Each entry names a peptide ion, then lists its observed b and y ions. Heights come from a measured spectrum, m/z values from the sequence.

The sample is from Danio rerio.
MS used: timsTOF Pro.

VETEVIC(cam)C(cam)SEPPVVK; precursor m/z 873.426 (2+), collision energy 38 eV
229.118 (139) <b2>
246.181 (125) <y2>
330.166 (308) <b3>
442.302 (163) <y4>
459.209 (288) <b4>
539.355 (999) <y5>
558.277 (605) <b5>
668.398 (166) <y6>
671.361 (288) <b6>
755.430 (246) <y7>
831.392 (125) <b7>
915.460 (199) <y8>
991.422 (47) <b8>
1075.491 (370) <y9>
1078.454 (101) <b9>
1188.575 (110) <y10>
1207.497 (133) <b10>
1287.644 (139) <y11>
1401.603 (56) <b12>

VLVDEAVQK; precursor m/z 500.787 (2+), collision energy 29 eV
213.160 (260) <b2>
275.171 (235) <y2>
312.228 (155) <b3>
374.240 (589) <y3>
445.277 (300) <y4>
556.298 (190) <b5>
574.320 (185) <y5>
627.335 (165) <b6>
689.346 (999) <y6>
788.415 (405) <y7>
854.462 (45) <b8>
901.499 (110) <y8>

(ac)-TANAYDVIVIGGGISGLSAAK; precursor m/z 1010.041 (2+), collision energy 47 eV
215.103 (57) <b2>
218.150 (114) <y2>
289.187 (116) <y3>
329.146 (376) <b3>
376.219 (118) <y4>
400.183 (999) <b4>
489.303 (102) <y5>
546.325 (144) <y6>
563.246 (210) <b5>
633.357 (147) <y7>
678.273 (252) <b6>
746.441 (69) <y8>
777.341 (110) <b7>
803.462 (57) <y9>
860.484 (49) <y10>
890.425 (90) <b8>
917.505 (270) <y11>
989.494 (75) <b9>
1030.589 (22) <y12>
1102.578 (49) <b10>
1129.658 (90) <y13>
1242.742 (63) <y14>
1341.810 (87) <y15>
1456.837 (65) <y16>
1619.900 (20) <y17>

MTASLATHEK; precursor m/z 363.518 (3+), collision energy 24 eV
233.095 (99) <b2>
276.155 (307) <y2>
293.153 (104) <y5++>
304.133 (272) <b3>
349.695 (307) <y6++>
391.165 (415) <b4>
393.211 (232) <y7++>
413.214 (999) <y3>
428.730 (228) <y8++>
514.262 (391) <y4>
585.299 (287) <y5>
698.383 (94) <y6>
785.415 (119) <y7>
856.452 (257) <y8>

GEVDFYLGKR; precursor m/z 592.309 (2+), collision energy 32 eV
286.140 (484) <b3>
360.235 (221) <y3>
401.167 (631) <b4>
473.319 (95) <y4>
548.235 (95) <b5>
636.383 (999) <y5>
783.451 (810) <y6>
898.478 (95) <y7>
997.547 (473) <y8>

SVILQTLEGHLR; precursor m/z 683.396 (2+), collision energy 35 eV
300.192 (488) <b3>
482.283 (621) <y4>
611.326 (910) <y5>
724.410 (821) <y6>
825.458 (799) <y7>
953.516 (999) <y8>
1066.600 (422) <y9>

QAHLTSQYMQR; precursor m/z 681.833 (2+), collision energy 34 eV
303.178 (154) <y2>
337.162 (999) <b3>
434.218 (179) <y3>
450.246 (339) <b4>
551.294 (236) <b5>
597.281 (308) <y4>
638.326 (148) <b6>
725.340 (232) <y5>
766.384 (85) <b7>
812.372 (986) <y6>
913.420 (154) <y7>
929.448 (75) <b8>
1026.504 (270) <y8>
1163.563 (151) <y9>

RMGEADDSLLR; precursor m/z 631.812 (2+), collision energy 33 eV
288.203 (116) <y2>
345.170 (83) <b3>
401.287 (101) <y3>
474.213 (325) <b4>
488.319 (999) <y4>
545.250 (132) <b5>
603.346 (294) <y5>
660.277 (356) <b6>
718.373 (134) <y6>
775.304 (50) <b7>
789.410 (285) <y7>
862.336 (209) <b8>
918.453 (20) <y8>
975.420 (125) <b9>
975.474 (176) <y9>
1088.504 (103) <b10>
1106.515 (178) <y10>

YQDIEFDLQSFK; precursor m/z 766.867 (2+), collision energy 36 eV
292.129 (372) <b2>
294.181 (610) <y2>
381.213 (863) <y3>
407.156 (965) <b3>
509.272 (999) <y4>
520.240 (169) <b4>
622.356 (186) <y5>
649.283 (169) <b5>
737.383 (593) <y6>
884.451 (576) <y7>
911.378 (406) <b7>
1013.494 (305) <y8>
1024.462 (169) <b8>
1126.578 (169) <y9>
1241.605 (356) <y10>